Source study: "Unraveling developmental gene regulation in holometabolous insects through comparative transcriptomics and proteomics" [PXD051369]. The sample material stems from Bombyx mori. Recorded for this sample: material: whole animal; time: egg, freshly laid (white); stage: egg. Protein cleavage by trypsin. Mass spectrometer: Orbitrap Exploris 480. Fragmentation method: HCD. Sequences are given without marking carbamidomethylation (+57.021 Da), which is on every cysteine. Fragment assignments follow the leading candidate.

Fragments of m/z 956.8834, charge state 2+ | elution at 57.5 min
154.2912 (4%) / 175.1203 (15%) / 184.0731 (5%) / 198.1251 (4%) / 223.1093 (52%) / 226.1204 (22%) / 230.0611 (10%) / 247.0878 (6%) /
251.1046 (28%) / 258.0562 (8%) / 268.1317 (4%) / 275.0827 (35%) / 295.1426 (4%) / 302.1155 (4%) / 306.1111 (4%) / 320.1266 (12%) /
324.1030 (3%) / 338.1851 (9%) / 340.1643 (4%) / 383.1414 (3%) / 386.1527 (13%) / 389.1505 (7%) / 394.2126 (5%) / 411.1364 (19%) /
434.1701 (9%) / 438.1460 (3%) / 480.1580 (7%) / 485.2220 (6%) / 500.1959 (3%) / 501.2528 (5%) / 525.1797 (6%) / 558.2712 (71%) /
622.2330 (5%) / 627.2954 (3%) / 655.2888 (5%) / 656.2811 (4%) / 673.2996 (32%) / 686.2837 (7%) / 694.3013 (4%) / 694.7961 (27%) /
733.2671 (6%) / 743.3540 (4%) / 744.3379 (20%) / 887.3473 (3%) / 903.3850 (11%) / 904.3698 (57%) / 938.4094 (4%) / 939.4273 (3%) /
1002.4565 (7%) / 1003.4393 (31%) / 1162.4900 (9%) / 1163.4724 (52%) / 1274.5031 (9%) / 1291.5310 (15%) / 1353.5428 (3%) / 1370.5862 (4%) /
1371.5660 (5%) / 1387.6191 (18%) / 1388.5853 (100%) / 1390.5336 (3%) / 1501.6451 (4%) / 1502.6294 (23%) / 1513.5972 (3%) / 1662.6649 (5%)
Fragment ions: y1 (175.1203), PQ-28 internal (198.1251), a2 (223.1093), PQ internal (226.1204), CN-28 internal (247.0878), b2 (251.1046), CN internal (275.0827), YC internal (324.1030), y2 (338.1851), NPQ internal (340.1643), a3 (383.1414), PQC internal (386.1527), b3 (411.1364), YCN internal (438.1460), PQCV internal (485.2220), CNPQ internal (500.1959), y3 (501.2528), b4 (525.1797), y4 (558.2712), b5 (622.2330), y5 (673.2996), y11-17(2+) (686.2837), y11(2+) (694.7961), b6-17 (733.2671), y6 (744.3379), y7-17 (887.3473), y7 (904.3698), y8 (1003.4393), y9 (1163.4724), y10-17 (1274.5031), y10 (1291.5310), y11-17 (1371.5660), y11 (1388.5853), y12 (1502.6294), y13 (1662.6649)
Assignment: SYCNPQCVCAN[Deamidated]GYYR
Confidence in the match: very high
Mods: deamidation on N11
Theoretical neutral mass: 1911.7338 Da
Share of listed intensity explained: 80%
Precursor neutral mass: 1911.752 Da
Residues the ladder does not order: S1-Y2